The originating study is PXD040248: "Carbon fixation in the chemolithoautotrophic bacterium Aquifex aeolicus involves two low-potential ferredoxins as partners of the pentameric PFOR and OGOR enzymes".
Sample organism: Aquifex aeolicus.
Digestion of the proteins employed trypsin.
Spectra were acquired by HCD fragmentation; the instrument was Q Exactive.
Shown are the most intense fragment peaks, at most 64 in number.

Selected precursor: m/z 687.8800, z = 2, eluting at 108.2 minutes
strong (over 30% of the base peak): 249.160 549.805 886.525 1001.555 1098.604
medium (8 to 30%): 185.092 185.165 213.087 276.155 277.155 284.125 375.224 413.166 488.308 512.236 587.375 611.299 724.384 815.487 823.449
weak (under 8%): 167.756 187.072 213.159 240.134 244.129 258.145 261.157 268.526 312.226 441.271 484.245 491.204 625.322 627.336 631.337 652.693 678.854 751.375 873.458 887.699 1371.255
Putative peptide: LYPDAEVVLVEK
ID confidence: 99%
PTMs: none; Elemental formula: C64H103N13O20; Monoisotopic mass: 1373.7442 Da; Precursor error: +0.9 ppm; Explained intensity: 86%; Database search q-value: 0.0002; Species: Aquifex aeolicus
Fragment annotation: 185.092 is PD-CO internal | 185.165 is VL-CO internal | 187.072 is DA internal | 213.087 is PD internal | 213.159 is VL internal | 249.160 is a(2) | 258.145 is y(2)-H2O | 276.155 is y(2) | 277.155 is b(2) | 284.125 is PDA internal | 312.226 is VVL internal | 375.224 is y(3) | 413.166 is PDAE internal | 441.271 is EVVL internal | 488.308 is y(4) | 512.236 is PDAEV internal | 549.805 is y(10)++ | 587.375 is y(5) | 611.299 is PDAEVV internal | 631.337 is y(11)++ | 815.487 is y(7) | 886.525 is y(8) | 1001.555 is y(9) | 1098.604 is y(10)